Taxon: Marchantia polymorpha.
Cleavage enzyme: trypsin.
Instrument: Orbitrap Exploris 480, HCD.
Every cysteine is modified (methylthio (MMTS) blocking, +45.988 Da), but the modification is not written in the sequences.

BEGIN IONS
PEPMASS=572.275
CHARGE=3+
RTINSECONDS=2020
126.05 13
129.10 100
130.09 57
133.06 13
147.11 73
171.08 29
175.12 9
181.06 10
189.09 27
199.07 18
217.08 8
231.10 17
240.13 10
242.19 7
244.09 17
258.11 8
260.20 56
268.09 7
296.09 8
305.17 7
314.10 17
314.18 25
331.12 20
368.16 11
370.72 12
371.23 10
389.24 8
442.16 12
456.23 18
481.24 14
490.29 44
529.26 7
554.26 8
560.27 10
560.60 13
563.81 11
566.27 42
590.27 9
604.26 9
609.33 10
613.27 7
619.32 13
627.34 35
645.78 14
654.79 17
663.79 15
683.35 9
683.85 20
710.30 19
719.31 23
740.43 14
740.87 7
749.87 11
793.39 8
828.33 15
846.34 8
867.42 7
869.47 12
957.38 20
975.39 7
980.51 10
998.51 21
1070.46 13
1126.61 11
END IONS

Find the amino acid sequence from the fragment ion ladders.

In neutral form, the 3+ precursor at m/z 572.275 has a mass of 1713.803 Da.

Reading from the C-terminal end, the y series starts at water plus a proton (19.018):
y1 147.11: +128.09 = K
y2 260.20: +113.09 = L/I
y3 389.24: +129.04 = E
y4 490.29: +101.05 = T
y5 627.34: +137.05 = H
y6 740.43: +113.09 = L/I
y7 869.47: +129.04 = E
y8 998.51: +129.04 = E
y9 1126.61: +128.10 = K
Delta (MH+ - last y): 588.20 = an unread stretch

Starting from a proton (1.007), the b series reads from the N-terminus:
b2 217.08: +216.07 = a gap consistent with D + T, or E + S
b ion 846.34: +629.26 = an unread stretch
b ion 975.39: +129.05 = E

From b 217.08, y 1126.61 and the neutral mass: 372.13 = an unread stretch

That gives <216.07><372.13>KEELHTELK; these steps do not settle the rest. L = Leu or Ile.

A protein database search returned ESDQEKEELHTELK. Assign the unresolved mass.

216.07 = ES (calculated 216.075)
372.13 = DQE (calculated 372.128)
Calculated mass 1713.806 Da; observed 1713.803 Da.

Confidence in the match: 0.99
Fragment annotation:
y1-18: 129.10
y1: 147.11
y1-17: 130.09
y2: 260.20
y4: 490.29
precursor-18^3+: 566.27
y5: 627.34
a2: 189.09
y5^2+: 314.18
b12-18^2+: 719.31
y8: 998.51
b8-18: 957.38
y11-17^2+: 683.85
SDQ internal: 331.12
b2-18: 199.07
DQ internal: 244.09
b11-18^2+: 654.79
TE internal: 231.10
b3-18: 314.10
b7-18: 828.33
b11^2+: 663.79
y6: 740.43
ELHT internal: 481.24
y10-18^2+: 619.32
b9-18: 1070.46
y6^2+: 370.72
y7: 869.47
b4-18: 442.16
y9^2+: 563.81
HTE internal: 368.16
y12^2+: 749.87
y9: 1126.61
y5-18: 609.33
y8-18: 980.51
y3-18: 371.23
y11-18^2+: 683.35
b10-18^2+: 604.26
QE internal: 258.11
b2: 217.08
y13^2+: 793.39
b7: 846.34
y3: 389.24
y13^3+: 529.26
b8: 975.39
y2-18: 242.19
y12-18^2+: 740.87
y5-18^2+: 305.17
b10^2+: 613.27